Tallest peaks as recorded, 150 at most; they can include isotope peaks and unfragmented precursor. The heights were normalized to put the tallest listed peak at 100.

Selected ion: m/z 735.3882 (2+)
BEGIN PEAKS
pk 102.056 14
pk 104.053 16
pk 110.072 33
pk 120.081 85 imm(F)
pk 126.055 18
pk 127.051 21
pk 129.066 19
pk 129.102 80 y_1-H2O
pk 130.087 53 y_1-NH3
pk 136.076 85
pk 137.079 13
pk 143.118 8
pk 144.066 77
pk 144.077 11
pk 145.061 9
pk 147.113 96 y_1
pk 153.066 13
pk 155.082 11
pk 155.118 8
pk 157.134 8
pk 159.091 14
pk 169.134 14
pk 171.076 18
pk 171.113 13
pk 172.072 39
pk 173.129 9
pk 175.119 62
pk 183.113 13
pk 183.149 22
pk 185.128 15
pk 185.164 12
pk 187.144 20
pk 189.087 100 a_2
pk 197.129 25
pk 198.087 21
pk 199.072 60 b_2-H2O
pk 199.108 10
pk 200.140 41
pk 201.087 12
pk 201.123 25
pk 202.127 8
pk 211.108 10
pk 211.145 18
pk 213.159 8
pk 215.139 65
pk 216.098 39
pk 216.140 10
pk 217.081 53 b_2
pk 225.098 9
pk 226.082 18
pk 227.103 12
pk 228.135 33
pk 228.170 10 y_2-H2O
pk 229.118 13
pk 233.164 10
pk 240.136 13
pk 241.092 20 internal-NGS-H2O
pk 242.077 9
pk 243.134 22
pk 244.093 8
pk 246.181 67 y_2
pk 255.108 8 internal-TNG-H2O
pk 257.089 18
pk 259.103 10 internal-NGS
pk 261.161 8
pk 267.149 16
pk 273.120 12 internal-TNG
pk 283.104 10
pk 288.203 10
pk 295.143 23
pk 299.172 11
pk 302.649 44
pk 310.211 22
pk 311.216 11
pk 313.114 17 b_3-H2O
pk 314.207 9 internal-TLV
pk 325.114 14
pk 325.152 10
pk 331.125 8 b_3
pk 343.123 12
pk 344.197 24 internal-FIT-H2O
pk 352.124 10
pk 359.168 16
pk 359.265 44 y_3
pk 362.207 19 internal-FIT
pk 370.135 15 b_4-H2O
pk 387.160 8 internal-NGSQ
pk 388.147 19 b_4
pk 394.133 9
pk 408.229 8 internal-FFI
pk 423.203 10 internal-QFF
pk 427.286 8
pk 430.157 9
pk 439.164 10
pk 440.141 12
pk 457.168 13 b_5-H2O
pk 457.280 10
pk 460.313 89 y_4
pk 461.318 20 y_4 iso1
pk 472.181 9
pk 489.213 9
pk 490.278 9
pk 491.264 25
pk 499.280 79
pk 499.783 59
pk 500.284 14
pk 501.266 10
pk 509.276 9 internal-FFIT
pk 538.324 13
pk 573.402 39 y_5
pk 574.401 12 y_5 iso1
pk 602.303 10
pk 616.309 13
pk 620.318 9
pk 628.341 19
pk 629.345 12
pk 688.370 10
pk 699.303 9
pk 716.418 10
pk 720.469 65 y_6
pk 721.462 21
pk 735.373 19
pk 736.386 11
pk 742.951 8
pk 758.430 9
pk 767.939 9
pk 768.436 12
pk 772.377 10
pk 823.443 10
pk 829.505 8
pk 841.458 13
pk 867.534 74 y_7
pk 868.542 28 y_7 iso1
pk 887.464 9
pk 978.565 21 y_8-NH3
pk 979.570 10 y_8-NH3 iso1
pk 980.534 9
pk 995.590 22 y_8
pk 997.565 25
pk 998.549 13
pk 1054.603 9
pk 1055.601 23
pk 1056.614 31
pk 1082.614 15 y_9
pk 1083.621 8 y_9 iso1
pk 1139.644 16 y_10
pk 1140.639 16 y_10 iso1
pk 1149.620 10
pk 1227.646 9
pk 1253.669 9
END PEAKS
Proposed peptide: DTNGSQFFITLVK
Match probability: 99%
Calculated mass: 1468.7562 Da; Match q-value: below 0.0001; Source protein: Peptidyl-prolyl cis-trans isomerase (EmuJ_001015600, A0A068YJT9); Organism: Echinococcus multilocularis; Order not fixed by the main ion series: D1-T2

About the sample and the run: The sample was sourced from Echinococcus multilocularis. The sample was digested using trypsin. These are HCD spectra.